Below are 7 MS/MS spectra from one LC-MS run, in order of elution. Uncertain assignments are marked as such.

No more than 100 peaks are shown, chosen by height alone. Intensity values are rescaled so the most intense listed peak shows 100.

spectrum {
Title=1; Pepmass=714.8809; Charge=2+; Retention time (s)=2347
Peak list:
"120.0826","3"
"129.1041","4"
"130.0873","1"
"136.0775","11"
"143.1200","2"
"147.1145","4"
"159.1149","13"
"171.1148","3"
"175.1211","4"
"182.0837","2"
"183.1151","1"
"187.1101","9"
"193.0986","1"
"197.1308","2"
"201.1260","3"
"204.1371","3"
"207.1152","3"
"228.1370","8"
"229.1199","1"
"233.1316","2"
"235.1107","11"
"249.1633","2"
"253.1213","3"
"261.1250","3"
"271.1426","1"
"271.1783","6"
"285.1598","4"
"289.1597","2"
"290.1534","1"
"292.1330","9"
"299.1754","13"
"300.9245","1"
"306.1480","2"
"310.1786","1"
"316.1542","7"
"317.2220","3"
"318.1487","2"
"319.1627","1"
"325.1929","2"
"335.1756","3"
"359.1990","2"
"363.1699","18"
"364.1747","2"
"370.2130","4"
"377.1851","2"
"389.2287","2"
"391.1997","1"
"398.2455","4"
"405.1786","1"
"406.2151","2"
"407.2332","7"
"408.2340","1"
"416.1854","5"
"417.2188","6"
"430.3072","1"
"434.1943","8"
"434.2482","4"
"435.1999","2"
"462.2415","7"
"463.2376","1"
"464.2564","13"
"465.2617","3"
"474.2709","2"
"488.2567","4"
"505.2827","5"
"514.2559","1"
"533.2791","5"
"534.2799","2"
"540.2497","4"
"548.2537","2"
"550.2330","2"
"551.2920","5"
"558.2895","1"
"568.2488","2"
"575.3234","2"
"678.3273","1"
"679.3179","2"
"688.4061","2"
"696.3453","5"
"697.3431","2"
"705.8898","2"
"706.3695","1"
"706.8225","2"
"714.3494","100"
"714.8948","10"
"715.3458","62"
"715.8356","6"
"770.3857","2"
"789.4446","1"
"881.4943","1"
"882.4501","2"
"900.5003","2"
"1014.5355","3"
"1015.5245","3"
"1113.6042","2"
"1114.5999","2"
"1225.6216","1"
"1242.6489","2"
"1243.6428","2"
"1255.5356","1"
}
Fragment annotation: y1-H2O at 129.1041; y1-NH3 at 130.0873; y1 at 147.1145; a2 at 159.1149; b2 at 187.1101; b3 at 316.1542; y5 at 474.2709; y6-NH3 at 558.2895; y6 at 575.3234; y7 at 688.4061; parent-NH3^2 at 706.3695; y10 at 1014.5355; y11 at 1113.6042; y11 13C at 1114.5999; y12-NH3 at 1225.6216; y12 at 1242.6489; y12 13C at 1243.6428
First choice: SVEVD[Dehydrated]QTLTGNGVK
Match confidence: 40%
Not ruled out: SVEVDQT[Dehydrated]LTGNGVK, probability 30%
The site of the modification is ambiguous.

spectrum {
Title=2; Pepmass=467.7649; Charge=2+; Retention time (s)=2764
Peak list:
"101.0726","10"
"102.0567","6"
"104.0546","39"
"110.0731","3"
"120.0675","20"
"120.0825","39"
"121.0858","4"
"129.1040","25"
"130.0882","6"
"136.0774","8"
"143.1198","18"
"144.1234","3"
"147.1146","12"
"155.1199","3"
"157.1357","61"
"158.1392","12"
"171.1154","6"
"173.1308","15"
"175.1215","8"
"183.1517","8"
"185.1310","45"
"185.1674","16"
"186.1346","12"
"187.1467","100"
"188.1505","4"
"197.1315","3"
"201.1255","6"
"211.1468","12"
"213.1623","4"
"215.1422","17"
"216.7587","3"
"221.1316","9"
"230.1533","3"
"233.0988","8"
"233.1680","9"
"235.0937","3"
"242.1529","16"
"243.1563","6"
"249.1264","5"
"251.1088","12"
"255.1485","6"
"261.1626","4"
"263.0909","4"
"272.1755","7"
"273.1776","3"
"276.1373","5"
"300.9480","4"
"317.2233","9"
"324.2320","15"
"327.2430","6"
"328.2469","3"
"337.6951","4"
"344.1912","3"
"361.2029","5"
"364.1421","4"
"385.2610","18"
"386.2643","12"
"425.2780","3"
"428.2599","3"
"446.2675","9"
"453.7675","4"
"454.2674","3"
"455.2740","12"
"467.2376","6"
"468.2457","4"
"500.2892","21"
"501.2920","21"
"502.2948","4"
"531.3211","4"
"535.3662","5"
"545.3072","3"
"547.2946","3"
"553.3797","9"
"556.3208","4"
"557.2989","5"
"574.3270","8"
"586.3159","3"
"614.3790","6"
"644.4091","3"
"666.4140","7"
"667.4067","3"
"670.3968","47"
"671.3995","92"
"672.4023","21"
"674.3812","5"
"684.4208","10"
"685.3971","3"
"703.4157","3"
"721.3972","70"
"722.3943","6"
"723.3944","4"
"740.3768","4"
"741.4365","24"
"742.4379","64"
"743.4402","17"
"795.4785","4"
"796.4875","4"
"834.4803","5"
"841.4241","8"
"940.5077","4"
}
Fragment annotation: y1-H2O at 102.0567; imm. M at 104.0546; y1 at 120.0675; b2 at 230.1533; y2-H2O at 233.0988; y2 at 251.1088; y3-H2O at 364.1421; b5-H2O at 535.3662; b5 at 553.3797; b6-H2O at 666.4140; b6 at 684.4208
First choice: KTPIIMMT
Match confidence: 70%
Not ruled out: none found

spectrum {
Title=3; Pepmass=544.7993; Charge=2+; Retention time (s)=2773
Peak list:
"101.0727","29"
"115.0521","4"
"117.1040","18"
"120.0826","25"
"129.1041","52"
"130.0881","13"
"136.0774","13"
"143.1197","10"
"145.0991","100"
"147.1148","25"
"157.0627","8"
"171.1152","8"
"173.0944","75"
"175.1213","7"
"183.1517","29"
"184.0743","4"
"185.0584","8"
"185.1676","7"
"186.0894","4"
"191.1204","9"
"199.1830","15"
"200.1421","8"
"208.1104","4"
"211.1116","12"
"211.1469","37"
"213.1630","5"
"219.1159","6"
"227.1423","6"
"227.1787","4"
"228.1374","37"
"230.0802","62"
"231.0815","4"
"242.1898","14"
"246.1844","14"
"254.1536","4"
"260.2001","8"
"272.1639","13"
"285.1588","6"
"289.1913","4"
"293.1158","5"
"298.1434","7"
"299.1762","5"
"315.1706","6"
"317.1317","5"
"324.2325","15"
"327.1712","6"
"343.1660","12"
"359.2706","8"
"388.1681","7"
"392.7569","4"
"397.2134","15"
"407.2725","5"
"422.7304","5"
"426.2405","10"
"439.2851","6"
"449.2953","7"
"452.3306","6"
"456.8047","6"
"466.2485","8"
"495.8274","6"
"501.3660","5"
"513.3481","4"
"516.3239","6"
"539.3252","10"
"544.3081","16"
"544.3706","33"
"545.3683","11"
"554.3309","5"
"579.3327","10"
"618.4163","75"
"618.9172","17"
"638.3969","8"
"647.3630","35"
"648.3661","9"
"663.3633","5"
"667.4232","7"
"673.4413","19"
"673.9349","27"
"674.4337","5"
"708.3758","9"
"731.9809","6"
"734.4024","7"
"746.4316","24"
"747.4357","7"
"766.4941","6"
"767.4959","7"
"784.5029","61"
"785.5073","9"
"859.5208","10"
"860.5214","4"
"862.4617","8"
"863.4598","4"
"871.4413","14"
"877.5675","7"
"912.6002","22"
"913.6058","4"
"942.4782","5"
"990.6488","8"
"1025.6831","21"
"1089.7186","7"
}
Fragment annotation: y1-H2O at 129.1041; y1-NH3 at 130.0881; y1 at 147.1148; b2 at 230.0802; b2 13C at 231.0815; y2-H2O at 242.1898; y2 at 260.2001; a3 at 315.1706; b3 at 343.1660; y5 at 516.3239; y6 at 647.3630; y6 13C at 648.3661; y7 at 746.4316; y7 13C at 747.4357; y8 at 859.5208; y8 13C at 860.5214; b9 at 942.4782
First choice: NN[Deamidated]LVMNAAIK
Match confidence: 85%
Not ruled out: N[Deamidated]NLVMNAAIK, probability 10%
The site of the modification is ambiguous.

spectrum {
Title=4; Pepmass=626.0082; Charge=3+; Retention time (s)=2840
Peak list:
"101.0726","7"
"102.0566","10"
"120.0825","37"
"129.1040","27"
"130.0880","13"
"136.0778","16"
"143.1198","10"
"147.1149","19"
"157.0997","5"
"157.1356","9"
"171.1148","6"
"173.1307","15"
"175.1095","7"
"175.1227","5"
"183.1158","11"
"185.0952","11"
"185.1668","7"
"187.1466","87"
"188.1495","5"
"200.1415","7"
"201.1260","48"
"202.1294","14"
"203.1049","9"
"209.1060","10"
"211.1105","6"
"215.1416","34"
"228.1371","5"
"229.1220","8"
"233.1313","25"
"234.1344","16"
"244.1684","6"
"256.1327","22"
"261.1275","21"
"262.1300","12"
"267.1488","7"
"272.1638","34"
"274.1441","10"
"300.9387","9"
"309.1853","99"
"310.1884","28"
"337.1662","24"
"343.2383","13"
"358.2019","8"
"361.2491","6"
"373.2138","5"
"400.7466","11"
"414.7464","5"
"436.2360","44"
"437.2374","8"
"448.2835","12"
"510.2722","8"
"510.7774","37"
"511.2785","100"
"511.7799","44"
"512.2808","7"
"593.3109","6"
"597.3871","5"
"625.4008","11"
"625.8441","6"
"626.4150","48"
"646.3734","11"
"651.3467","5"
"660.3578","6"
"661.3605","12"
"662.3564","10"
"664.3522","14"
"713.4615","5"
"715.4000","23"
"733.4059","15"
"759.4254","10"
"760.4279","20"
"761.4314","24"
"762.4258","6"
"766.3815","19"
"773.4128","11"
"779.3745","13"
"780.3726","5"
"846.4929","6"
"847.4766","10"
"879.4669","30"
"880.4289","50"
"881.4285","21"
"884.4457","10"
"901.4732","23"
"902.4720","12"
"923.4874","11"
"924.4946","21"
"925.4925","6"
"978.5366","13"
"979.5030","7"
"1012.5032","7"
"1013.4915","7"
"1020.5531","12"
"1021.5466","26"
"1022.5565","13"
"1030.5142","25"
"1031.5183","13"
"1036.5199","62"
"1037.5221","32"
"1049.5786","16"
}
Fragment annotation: imm. Q at 101.0726; imm. E at 102.0566; y1-H2O at 129.1040; y1-NH3 at 130.0880; y1 at 147.1149; b2 at 209.1060; b5^2 at 267.1488; b3 at 337.1662; y3-H2O at 343.2383; b7-H2O^2 at 358.2019; y3 at 361.2491; b8-H2O^2 at 414.7464; b4 at 436.2360; b4 13C at 437.2374; y4 at 448.2835; b6 at 646.3734; b7-H2O at 715.4000; b7 at 733.4059; y7 at 773.4128; b8 at 846.4929; y8-NH3 at 884.4457; y8 at 901.4732; y8 13C at 902.4720; y9-H2O at 1012.5032; y9-NH3 at 1013.4915; y9 at 1030.5142; y9 13C at 1031.5183
First choice: AHQVPLSLEQN[Ammonia-loss]DLSTLK
Match confidence: 60%
Not ruled out: AHQVPLSLEQ[Ammonia-loss]NDLSTLK, probability 10%
The site of the modification is ambiguous.

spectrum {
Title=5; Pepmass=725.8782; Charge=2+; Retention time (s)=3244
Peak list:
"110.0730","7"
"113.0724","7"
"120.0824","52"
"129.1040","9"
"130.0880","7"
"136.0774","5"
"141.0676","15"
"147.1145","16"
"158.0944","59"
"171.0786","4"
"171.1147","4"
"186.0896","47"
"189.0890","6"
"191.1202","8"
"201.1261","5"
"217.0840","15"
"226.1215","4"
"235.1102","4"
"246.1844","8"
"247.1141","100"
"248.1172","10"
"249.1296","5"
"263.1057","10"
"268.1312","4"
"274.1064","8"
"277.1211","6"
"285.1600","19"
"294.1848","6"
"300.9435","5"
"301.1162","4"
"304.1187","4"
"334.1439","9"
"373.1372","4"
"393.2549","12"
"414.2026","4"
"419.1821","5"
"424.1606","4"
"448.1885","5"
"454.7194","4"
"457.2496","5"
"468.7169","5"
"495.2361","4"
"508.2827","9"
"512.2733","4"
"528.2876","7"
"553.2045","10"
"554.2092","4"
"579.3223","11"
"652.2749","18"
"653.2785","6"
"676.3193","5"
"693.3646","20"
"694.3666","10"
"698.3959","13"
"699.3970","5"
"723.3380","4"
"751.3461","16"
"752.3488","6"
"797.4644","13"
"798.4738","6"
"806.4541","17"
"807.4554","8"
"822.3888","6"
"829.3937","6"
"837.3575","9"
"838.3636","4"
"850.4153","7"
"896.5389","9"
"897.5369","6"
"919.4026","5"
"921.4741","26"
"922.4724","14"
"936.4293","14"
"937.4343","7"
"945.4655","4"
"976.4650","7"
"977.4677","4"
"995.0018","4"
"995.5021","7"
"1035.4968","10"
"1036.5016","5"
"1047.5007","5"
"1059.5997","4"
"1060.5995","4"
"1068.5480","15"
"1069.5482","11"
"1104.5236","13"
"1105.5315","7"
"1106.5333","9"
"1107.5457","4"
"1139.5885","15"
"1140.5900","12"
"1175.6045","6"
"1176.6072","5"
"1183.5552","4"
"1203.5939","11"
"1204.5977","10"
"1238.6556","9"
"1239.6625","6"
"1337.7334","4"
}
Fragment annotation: imm. F at 120.0824; y1-H2O at 129.1040; y1-NH3 at 130.0880; imm. Y at 136.0774; y1 at 147.1145; a2 at 189.0890; b2 at 217.0840; y2 at 294.1848; b3 at 304.1187; b4-H2O at 373.1372; y3 at 457.2496; y4 at 528.2876; y6 at 698.3959; y6 13C at 699.3970; y7 at 797.4644; y7 13C at 798.4738; y8 at 896.5389; y8 13C at 897.5369; y9 at 1059.5997; y9 13C at 1060.5995
First choice: TDSSYVVGIAYFK via the M+1 peak
Match confidence: 99%
Not ruled out: none found

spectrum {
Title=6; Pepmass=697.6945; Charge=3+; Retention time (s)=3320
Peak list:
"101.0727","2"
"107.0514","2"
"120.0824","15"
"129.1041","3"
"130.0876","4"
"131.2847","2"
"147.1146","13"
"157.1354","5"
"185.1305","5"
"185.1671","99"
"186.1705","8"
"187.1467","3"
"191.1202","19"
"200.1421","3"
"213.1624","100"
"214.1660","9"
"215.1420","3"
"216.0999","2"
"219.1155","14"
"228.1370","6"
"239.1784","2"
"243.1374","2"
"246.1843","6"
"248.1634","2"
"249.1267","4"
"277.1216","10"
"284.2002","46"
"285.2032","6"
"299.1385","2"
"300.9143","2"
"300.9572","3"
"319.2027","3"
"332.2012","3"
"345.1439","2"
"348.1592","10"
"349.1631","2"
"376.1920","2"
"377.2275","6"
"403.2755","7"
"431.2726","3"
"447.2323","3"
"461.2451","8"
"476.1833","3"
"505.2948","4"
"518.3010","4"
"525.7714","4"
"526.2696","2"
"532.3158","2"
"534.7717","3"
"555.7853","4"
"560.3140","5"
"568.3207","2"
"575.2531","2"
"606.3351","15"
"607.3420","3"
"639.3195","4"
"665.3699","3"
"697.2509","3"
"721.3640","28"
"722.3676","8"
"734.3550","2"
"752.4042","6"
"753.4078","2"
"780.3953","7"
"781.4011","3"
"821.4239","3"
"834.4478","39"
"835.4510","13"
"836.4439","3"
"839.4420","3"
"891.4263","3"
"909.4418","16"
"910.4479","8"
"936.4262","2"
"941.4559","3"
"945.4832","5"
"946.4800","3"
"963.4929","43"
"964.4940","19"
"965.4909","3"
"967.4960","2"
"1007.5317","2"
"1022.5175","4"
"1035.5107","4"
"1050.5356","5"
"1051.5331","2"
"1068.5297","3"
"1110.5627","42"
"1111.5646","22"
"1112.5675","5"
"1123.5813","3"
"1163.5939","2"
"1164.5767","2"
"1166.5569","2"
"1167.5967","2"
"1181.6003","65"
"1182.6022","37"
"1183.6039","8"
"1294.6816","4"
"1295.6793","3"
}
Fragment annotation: imm. Q at 101.0727; imm. F at 120.0824; y1-H2O at 129.1041; y1-NH3 at 130.0876; y1 at 147.1146; a2 at 157.1354; b2 at 185.1305; y2 at 248.1634; y3 at 319.2027; y5 at 518.3010; b10-H2O^2 at 525.7714; b10-H2O^2 13C at 526.2696; b10^2 at 534.7717; b6 at 639.3195; y6 at 665.3699; b7 at 752.4042; b7 13C at 753.4078; y7 at 780.3953; y7 13C at 781.4011; b8-H2O at 821.4239; b8 at 839.4420; y8-H2O at 891.4263; y8 at 909.4418; y8 13C at 910.4479; b18-H2O^2 at 963.4929; b9 at 967.4960; y9 at 1022.5175; b10-H2O at 1050.5356; b10-H2O 13C at 1051.5331; b10 at 1068.5297; y10 at 1123.5813
First choice: ALTHSEISQTIEDFAQATK via the M+1 peak
Match confidence: 99%
Not ruled out: none found

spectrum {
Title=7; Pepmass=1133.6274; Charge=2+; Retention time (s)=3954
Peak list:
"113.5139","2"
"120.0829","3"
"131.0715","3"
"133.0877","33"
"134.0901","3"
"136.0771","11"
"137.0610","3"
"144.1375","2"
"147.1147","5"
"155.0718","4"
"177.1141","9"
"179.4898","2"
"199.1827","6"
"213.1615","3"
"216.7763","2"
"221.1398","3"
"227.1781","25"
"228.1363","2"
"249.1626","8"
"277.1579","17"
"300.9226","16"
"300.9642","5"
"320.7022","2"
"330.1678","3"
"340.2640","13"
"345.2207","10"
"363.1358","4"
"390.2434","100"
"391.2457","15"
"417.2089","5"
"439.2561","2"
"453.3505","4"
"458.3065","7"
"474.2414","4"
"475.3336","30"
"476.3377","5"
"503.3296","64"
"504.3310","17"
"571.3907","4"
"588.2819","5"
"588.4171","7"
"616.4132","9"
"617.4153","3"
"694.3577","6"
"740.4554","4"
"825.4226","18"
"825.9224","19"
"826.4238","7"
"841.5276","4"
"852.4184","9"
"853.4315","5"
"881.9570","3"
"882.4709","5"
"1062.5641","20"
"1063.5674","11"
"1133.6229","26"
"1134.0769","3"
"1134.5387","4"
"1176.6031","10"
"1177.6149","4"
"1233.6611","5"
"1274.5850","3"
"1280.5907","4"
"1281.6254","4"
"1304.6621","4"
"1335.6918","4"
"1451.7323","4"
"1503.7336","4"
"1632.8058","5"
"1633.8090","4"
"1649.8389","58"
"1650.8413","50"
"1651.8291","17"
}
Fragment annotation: imm. F at 120.0829; imm. Y at 136.0771; y1 at 147.1147; a2 at 199.1827; b2 at 227.1781; int. LY-CO at 249.1626; int. LY at 277.1579; int. SLE at 330.1678; b3 at 390.2434; b3 13C at 391.2457; int. PTFQ at 474.2414; a4 at 475.3336; a4 13C at 476.3377; b4 at 503.3296; b4 13C at 504.3310; int. PTFQN at 588.2819; a5 at 588.4171; b5 at 616.4132; b5 13C at 617.4153; y6 at 694.3577; y15^2 at 825.4226; y15^2 13C at 825.9224; y15^2 13C2 at 826.4238; y8 at 852.4184; y16^2 at 881.9570; y10 at 1062.5641; y10 13C at 1063.5674; y11 at 1176.6031; y11 13C at 1177.6149; y12 at 1304.6621; y13 at 1451.7323; y15-NH3 at 1632.8058; y15-NH3 13C at 1633.8090; y15 at 1649.8389; y15 13C at 1650.8413
First choice: LLYLIPTFQNPIGTSMSLEK via the M+1 peak
Match confidence: 99%
Not ruled out: none found

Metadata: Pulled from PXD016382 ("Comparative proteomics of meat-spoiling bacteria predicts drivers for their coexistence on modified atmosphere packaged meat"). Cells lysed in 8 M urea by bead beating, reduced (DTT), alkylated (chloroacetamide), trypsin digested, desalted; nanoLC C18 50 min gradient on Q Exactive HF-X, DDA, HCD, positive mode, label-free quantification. Experimental condition: material: bacterial cells; medium: meat simulation medium; time: exponential growth phase. The digest was prepared with trypsin. Instrument: Q Exactive HF-X; fragmentation: HCD.